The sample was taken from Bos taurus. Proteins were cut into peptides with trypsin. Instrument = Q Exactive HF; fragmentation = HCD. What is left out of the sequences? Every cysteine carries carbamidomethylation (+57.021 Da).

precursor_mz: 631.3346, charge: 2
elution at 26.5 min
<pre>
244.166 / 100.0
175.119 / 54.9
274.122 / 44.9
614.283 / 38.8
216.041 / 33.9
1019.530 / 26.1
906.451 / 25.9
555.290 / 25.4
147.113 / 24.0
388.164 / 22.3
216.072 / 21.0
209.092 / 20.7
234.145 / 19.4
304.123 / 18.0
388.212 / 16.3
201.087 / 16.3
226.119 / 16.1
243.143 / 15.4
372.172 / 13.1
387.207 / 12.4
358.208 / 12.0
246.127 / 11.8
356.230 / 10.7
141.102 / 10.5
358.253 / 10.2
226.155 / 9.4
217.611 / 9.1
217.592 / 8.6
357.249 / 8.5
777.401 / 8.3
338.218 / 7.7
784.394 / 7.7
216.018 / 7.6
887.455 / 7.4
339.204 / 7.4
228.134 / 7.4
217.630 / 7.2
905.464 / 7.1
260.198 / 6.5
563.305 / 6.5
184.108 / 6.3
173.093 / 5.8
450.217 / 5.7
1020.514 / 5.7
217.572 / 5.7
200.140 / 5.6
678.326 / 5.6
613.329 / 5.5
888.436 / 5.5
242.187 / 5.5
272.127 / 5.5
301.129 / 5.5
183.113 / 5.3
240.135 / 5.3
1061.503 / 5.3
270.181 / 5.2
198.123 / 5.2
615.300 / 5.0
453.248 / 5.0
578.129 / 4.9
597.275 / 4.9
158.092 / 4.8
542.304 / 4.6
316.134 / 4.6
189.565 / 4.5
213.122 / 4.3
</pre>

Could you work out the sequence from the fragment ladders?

Precursor at m/z 631.3346 and 2+, hence neutral mass 1260.655 Da.

y ladder from the C-terminus, baseline water + proton = 19.018:
y1 147.113: +128.095 = K
y2 234.145: +87.032 = S
y4 450.217: +216.072 = a gap that fits D + T, or E + S (order open)
y5 563.305: +113.088 = L/I
y6 678.326: +115.021 = D
y7 777.401: +99.075 = V
y8 906.451: +129.050 = E
y9 1019.530: +113.079 = L/I
Gap from the last y ion to MH+: 242.13 = a gap that fits E + L/I, or K + N (order open)

b ions in order from the N-terminus, measured from a proton (1.007):
b2 243.143: +242.136 = a gap that fits E + L/I, or K + N (order open)
b3 356.230: +113.087 = L/I

These singly charged ions give only part of the sequence: (242.136 Da)LEVDL(216.072 Da)SK. Each L may be isoleucine.

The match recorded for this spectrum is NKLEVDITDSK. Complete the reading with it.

242.136: NK, 242.138 by calculation
216.072: TD, 216.075 by calculation
The whole peptide comes to 1260.656 Da, against 1260.655 measured.

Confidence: 99%
Peak identities: 147.113 = y1 | 234.145 = y2 | 450.217 = y4 | 563.305 = y5 | 678.326 = y6 | 777.401 = y7 | 906.451 = y8 | 1019.530 = y9 | 243.143 = b2 | 356.230 = b3 | 888.436 = y8-18 | 226.119 = b2-17 | 338.218 = b3-18 | 339.204 = b3-17